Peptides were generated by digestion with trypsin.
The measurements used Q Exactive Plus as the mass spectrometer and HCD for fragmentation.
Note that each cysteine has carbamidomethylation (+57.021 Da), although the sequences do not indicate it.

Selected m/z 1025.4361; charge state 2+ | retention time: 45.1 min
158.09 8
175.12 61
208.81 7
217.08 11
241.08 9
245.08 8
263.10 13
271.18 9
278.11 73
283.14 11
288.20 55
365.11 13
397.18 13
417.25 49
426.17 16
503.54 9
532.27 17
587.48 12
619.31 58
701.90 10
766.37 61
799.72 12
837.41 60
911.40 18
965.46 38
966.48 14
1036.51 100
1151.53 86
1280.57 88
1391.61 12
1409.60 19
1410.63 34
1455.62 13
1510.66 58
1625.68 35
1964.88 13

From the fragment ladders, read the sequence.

The precursor at m/z 1025.4361 with charge 2+ has a neutral mass of 2048.858 Da.

The y series goes from the C-terminus, and its starting value is water plus a proton (19.018):
y1 175.12: +156.10 = R
y2 288.20: +113.08 = L/I
y3 417.25: +129.05 = E
y4 532.27: +115.02 = D
y5 619.31: +87.04 = S
y6 766.37: +147.06 = F
y7 837.41: +71.04 = A
y8 965.46: +128.05 = Q
y9 1036.51: +71.05 = A
y10 1151.53: +115.02 = D
y11 1280.57: +129.04 = E
y12 1409.60: +129.03 = E
y13 1510.66: +101.06 = T
y14 1625.68: +115.02 = D
MH+ - last y ion: 424.18 = an unassigned stretch

Partial sequence: {424.18}DTEEDAQAFSDELR. Each L may be isoleucine.

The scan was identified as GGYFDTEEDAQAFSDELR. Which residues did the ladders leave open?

424.18 = GGYF (calculated 424.175)
Calculated mass 2048.860 Da; observed 2048.858 Da.

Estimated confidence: 0.99
Assigned peaks: [(175.12, "y1"), (288.20, "y2"), (417.25, "y3"), (532.27, "y4"), (619.31, "y5"), (766.37, "y6"), (837.41, "y7"), (965.46, "y8"), (1036.51, "y9"), (1151.53, "y10"), (1280.57, "y11"), (1409.60, "y12"), (1510.66, "y13"), (1625.68, "y14"), (278.11, "b3"), (158.09, "y1-NH3"), (271.18, "y2-NH3"), (1391.61, "y12-H2O"), (217.08, "internal DT"), (245.08, "internal ED"), (263.10, "internal FD"), (426.17, "internal YFD")]